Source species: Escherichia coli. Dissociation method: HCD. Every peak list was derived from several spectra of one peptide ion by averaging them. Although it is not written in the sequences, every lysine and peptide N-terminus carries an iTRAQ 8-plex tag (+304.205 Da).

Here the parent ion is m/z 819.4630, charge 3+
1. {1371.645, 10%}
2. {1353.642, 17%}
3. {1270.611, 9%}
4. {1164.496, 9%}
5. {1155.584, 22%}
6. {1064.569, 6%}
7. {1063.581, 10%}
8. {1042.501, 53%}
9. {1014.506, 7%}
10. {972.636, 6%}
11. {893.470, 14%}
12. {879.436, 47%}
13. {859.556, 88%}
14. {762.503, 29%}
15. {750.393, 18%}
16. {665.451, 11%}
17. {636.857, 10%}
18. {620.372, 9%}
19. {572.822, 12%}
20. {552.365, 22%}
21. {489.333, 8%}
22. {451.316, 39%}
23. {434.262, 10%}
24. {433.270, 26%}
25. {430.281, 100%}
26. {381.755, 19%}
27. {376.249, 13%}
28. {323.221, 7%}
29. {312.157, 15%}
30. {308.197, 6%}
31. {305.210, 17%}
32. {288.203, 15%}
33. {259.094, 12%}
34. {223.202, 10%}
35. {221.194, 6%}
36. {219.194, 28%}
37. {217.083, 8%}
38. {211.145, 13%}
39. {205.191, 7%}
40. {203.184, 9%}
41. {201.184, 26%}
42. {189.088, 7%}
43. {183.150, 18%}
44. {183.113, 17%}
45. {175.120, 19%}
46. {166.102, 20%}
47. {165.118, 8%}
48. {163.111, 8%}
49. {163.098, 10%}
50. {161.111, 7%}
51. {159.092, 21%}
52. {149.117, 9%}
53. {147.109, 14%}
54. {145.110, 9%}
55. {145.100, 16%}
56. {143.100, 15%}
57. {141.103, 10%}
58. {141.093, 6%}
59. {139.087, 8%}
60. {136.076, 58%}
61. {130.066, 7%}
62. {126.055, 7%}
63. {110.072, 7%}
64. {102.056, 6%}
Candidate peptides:
1. QTTDEYIN(+0.98)TILPPLTK | 0.99
Bond coverage: 12 of 15 | Species: Escherichia coli | Order not shown by the fragments: T2-D4, T9-I10
Fragment matches: 102.06 [imm E], 136.08 [imm Y], 183.15 [LP-CO internal], 189.09 [TD-CO internal], 211.15 [LP internal], 217.08 [TD internal], 305.21 [cleaved tag], 308.20 [LPP internal], 381.76 [y4++], 430.28 [y5++], 433.27 [b1], 451.32 [y1], 552.37 [y2], 665.45 [y3], 750.39 [b4], 762.50 [y4], 859.56 [y5], 879.44 [b5], 972.64 [y6], 1014.51 [a6], 1042.50 [b6], 1155.58 [b7], 1270.61 [b8], 1353.64 [b9-H2O]